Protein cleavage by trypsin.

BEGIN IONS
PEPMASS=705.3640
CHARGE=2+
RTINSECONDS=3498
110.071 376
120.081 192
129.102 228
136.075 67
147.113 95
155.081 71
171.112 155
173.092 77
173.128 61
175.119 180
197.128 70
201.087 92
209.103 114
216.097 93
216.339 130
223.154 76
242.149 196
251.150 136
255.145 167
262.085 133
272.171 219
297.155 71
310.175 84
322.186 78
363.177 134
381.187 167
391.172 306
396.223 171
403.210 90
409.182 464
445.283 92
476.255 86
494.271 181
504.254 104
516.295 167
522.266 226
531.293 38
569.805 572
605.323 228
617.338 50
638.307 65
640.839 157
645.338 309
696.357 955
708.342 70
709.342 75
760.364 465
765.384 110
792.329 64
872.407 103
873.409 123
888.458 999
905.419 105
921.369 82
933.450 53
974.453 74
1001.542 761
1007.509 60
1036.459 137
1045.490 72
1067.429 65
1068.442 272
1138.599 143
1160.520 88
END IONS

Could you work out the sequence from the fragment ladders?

The precursor at m/z 705.3640, charge 2+, has a neutral mass of 1408.713 Da.

In the y series, reading runs from the C-terminus and begins at water plus a proton (19.018):
y1 175.119: +156.101 = R
y2 272.171: +97.052 = P
y3 403.210: +131.039 = M
y4 516.295: +113.085 = L/I
y5 645.338: +129.043 = E
y6 760.364: +115.026 = D
y7 888.458: +128.094 = K
y8 1001.542: +113.084 = L/I
y9 1138.599: +137.057 = H
Interval from the last y ion to the full peptide (MH+): 271.12 = a gap, perhaps D + R

b ions, from the N-terminus, starting at a proton (1.007):
b2 201.087: +200.080 = a gap, perhaps A + E
b4 409.182: +208.095 = a gap, perhaps A + H
b5 522.266: +113.084 = L/I
b7 765.384: +243.118 = a gap, perhaps D + K, or G + W, or R + S
b9 1007.509: +242.125 = a gap, perhaps E + L/I, or K + N
How far from the last b ion to MH+ minus water? 384.20 = an unresolved gap

Across the two ladders, b 201.087 to the complement of y 1138.599: 71.04 = A

Partial sequence: [200.080 Da]AHLKDELMPR. Each L may be isoleucine.

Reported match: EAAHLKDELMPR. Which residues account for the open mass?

- EA: calculated 200.080, observed 200.080
Its calculated mass is 1408.713 Da, and the precursor gives 1408.713.

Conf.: high
Ion assignments: y1 175.119; y2 272.171; y3 403.210; y4 516.295; y5 645.338; y6 760.364; y7 888.458; y8 1001.542; y9 1138.599; y9^2 569.805; y10^2 605.323; y11^2 640.839; b2 201.087; b4 409.182; b5 522.266; b7 765.384; b9 1007.509; y2-NH3 255.145; b4-H2O 391.172; a2 173.092; a4 381.187; a5 494.271; parent-H2O^2 696.357; AH internal 209.103; HL-CO internal 223.154; HL internal 251.150; AHL internal 322.186; imm(H) 110.071